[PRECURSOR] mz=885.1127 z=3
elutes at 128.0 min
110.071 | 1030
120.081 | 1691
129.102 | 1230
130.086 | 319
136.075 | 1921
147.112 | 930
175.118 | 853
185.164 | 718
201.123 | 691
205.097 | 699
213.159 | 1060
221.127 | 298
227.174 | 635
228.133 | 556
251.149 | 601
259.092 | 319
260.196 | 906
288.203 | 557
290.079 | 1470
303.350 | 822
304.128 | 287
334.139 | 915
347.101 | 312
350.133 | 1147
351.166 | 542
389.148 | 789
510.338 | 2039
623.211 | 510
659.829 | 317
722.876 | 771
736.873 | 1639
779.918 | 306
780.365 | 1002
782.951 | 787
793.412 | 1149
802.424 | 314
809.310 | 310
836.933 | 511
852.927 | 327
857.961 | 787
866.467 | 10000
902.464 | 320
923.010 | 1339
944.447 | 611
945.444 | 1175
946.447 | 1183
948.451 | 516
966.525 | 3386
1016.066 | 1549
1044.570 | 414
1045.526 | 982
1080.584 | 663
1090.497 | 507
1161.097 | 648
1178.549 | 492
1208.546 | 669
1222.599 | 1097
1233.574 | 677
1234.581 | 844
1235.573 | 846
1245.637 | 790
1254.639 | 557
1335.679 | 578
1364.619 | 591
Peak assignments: 110.071 (imm. H), 120.081 (imm. F), 129.102 (y1-H2O), 130.086 (y1-NH3), 147.112 (y1), 201.123 (internal-SL), 205.097 (b2), 251.149 (internal-LH), 260.196 (y2), 290.079 (internal-EC(cam)), 334.139 (b3), 347.101 (internal-GEC(cam)), 389.148 (internal-C(cam)EV), 510.338 (y4), 623.211 (b5), 809.310 (b7), 857.961 (y16-NH3 2+), 866.467 (y16 2+), 923.010 (y17 2+), 966.525 (y18 2+), 1016.066 (y19 2+), 1080.584 (y20 2+)
Proposed peptides:
1) FGEC(cam)EVSLPGGC(cam)AIGQRPIDLHLK - 90%
Mods: carbamidomethylation on C4 and carbamidomethylation on C12 | Error: +0.4 ppm | Intensity explained: 51% | Bonds covered: 10 of 23 | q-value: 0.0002

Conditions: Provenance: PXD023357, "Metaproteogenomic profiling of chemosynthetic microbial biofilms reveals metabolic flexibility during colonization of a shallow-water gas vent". Conditions of this sample: organism: microbial mat metagenome (Epsilon- and Gammaproteobacteria); material: filamentous microbial biofilm; setting: shallow-water marine gas vent, about 3 m depth; extract: total protein, Laemmli buffer and urea, in-gel trypsin digest; method: label-free nanoLC-MS/MS, C18, Q Exactive HF, data-dependent acquisition. The digest was prepared with trypsin.